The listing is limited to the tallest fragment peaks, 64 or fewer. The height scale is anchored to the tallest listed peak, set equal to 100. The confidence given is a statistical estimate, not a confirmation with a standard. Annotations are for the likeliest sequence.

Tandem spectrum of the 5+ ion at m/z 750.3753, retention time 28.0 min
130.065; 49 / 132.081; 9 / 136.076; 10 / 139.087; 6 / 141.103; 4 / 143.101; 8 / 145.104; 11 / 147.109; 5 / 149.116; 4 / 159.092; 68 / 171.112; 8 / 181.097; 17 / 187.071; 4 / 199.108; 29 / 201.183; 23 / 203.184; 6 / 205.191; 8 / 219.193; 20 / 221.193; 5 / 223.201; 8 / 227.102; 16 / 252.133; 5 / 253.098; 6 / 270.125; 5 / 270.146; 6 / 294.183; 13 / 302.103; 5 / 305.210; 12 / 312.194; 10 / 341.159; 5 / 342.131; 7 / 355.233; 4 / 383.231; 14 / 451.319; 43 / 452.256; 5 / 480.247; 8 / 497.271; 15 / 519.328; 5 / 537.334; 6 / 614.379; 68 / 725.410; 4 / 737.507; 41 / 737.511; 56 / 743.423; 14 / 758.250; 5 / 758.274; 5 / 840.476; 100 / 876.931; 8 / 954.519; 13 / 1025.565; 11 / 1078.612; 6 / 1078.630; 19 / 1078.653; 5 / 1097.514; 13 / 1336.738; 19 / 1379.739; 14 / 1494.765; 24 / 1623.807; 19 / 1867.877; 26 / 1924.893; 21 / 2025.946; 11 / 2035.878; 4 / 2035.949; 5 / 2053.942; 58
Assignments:
- 451.319: y1 +K[iTRAQ8plex]
- 614.379: y2 +Y
- 743.423: y3 +E
- 840.476: y4 +P
- 954.519: y5 +N
- 1025.565: y6 +A
- 1336.738: y9 +PTI
- 737.511: b1 +[iTRAQ8plex]-K[iTRAQ8plex]
- 1078.630: b4 +PED
- 1379.739: b6 +WD
- 1494.765: b7 +D
- 1623.807: b8 +E
- 876.931: b9^2+ +E
- 1867.877: b10 +D
- 1924.893: b11 +G
- 2053.942: b12 +E
- 725.410: y3-18
- 2025.946: a12
- 171.112: int(PT-28)
- 181.097: int(PT-18)
- 187.071: int(GE)
- 199.108: int(PT)
- 227.102: int(PE)
- 252.133: int(TAP-18)
- 270.146: int(TAP)
- 342.131: int(PED)
- 383.231: int(APTI)
- 497.271: int(PTIAN)
- 136.076: Y immonium
- 159.092: W immonium
- 305.210: intact tag
Best hit: [iTRAQ8plex]-K[iTRAQ8plex]PEDWDDEEDGEWTAPTIANPEYK[iTRAQ8plex]
Reliability: very strong
Modified residues: an iTRAQ 8-plex tag on the N-terminus, an iTRAQ 8-plex tag on K1 and an iTRAQ 8-plex tag on K24 | Molecular formula: C146[13C]21H247N38[15N]3O56 | Calculated monoisotopic mass: 3746.8356 Da | Intensity explained: 70% | Bond coverage: 16 of 23 | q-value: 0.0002

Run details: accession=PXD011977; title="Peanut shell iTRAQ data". Species of origin: Arachis hypogaea. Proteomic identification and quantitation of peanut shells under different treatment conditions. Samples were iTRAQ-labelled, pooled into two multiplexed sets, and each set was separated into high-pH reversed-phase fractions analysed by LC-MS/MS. Conditions of this sample: run type: fraction series; material: shell; extract: high-pH reversed-phase peptide fraction; itraq channels: mixed treatment conditions. For digestion, trypsin was used. The mass spectrometer was TripleTOF 5600.